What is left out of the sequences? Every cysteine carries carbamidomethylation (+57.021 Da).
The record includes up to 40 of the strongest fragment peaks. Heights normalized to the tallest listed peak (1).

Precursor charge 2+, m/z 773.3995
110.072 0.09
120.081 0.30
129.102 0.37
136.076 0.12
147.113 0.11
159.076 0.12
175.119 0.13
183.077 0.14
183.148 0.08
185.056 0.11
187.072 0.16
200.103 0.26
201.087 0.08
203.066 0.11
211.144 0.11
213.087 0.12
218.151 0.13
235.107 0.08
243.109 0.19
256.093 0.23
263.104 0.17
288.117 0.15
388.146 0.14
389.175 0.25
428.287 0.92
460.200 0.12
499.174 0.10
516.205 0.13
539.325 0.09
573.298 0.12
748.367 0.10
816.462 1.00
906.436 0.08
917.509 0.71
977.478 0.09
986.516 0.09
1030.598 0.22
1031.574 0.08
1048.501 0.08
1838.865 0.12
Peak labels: 147.113 y1; 218.151 y2; 428.287 y4; 816.462 y7; 917.509 y8; 1030.598 y9; 203.066 b2; 388.146 b4; 516.205 b5; 129.102 y1-H2O; 185.056 b2-H2O; 256.093 b3-H2O; 499.174 b5-NH3; 159.076 int SA; 183.148 int PL-CO; 211.144 int PL; 243.109 int NQ; 136.076 Y immonium
Candidate sequences:
- DSANQLTPYQPLAK: 99%
Modifications: none
Monoisotopic mass: 1544.7835 Da
Intensity explained: 63%
Bond coverage: 8 of 13
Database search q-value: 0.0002
Precursor neutral mass: 1544.784 Da

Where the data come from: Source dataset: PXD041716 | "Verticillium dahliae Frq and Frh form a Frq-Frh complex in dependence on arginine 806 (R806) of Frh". Organism: Verticillium dahliae JR2. Sample conditions: strain: JR2; material: mycelium; medium: simulated xylem medium; time: 2 days; extract: GFP pull-down eluate. The digestion used trypsin. Acquired on Q Exactive HF. Charge deconvolution was applied to those fragments whose charge was readable.